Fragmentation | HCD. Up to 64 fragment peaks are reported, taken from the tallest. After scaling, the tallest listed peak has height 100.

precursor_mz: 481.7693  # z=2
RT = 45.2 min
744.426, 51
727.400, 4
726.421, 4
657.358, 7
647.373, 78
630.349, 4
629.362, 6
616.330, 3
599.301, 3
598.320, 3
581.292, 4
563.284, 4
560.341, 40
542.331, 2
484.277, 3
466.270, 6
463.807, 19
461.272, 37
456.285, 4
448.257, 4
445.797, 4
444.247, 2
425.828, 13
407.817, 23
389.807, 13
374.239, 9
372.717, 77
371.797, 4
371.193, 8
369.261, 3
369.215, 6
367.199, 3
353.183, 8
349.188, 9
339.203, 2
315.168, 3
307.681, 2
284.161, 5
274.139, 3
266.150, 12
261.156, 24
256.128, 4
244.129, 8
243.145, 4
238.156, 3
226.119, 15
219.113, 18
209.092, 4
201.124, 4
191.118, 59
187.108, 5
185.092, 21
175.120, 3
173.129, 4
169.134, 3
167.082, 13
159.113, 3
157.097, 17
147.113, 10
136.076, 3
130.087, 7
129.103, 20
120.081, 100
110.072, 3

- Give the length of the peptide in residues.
  Length: 9 residues.

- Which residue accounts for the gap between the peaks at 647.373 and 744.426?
  The step is 97.053; proline (P) has residue mass 97.053 and matches it.

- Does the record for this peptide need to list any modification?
  No, none.

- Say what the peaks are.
  y1 +K 147.113
y2 +N 261.156
y3 +L 374.239
y4 +S 461.272
y5 +V 560.341
y6 +S 647.373
y7 +P 744.426
y7^2+ 372.717
b2 +FA 219.113
y1-H2O 129.103
y1-NH3 130.087
y2-H2O 243.145
y2-NH3 244.129
y4-NH3 444.247
y5-H2O 542.331
y6-H2O 629.362
y6-NH3 630.349
y7-H2O 726.421
y7-NH3 727.400
a2 191.118
PS-CO internal 157.097
SV-CO internal 159.113
PS-H2O internal 167.082
SL-CO internal 173.129
PS internal 185.092
SV internal 187.108
SL internal 201.124
APS internal 256.128
PSV-H2O internal 266.150
SVS internal 274.139
PSV internal 284.161
SLN internal 315.168
PSVS internal 371.193
PSVSL internal 484.277
PSVSLN internal 598.320
imm(F) 120.081

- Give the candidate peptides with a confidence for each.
  * FAPSVSLNK (very strong, 99%)

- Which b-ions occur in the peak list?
  b2.